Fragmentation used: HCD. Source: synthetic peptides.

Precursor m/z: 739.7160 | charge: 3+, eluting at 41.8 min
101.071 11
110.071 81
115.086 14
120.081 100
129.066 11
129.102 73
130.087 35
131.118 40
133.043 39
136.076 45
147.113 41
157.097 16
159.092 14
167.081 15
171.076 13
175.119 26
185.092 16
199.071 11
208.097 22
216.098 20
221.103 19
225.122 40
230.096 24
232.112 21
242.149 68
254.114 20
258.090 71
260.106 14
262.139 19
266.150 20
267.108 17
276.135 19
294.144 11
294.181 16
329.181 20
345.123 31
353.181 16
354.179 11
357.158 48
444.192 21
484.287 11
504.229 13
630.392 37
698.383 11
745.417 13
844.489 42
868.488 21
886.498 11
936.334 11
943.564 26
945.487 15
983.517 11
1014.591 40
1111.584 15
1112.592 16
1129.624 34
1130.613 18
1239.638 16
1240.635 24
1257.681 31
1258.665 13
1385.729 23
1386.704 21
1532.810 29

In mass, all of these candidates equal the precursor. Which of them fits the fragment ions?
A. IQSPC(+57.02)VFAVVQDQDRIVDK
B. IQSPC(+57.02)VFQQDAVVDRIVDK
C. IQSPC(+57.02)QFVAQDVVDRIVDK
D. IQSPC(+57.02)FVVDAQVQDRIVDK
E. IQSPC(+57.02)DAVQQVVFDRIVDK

Answer: B
Totals of matched b and y ions: 8 for A, 13 for B, 9 for C, 7 for D and 6 for E.

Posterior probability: 0.99
Fragment matches: {"147.113": "y1", "262.139": "y2", "630.392": "y5", "745.417": "y6", "844.489": "y7", "943.564": "y8", "1014.591": "y9", "1129.624": "y10", "1257.681": "y11", "1385.729": "y12", "1532.810": "y13", "242.149": "b2", "329.181": "b3", "129.102": "y1-H2O", "130.087": "y1-NH3", "1112.592": "y10-NH3", "1240.635": "y11-NH3", "225.122": "b2-NH3", "345.123": "internal SPC(+57.02)", "357.158": "internal PC(+57.02)V", "444.192": "internal SPC(+57.02)V", "484.287": "internal VDRI", "504.229": "internal PC(+57.02)VF", "101.071": "imm. Q", "120.081": "imm. F", "133.043": "imm. C(cam)"}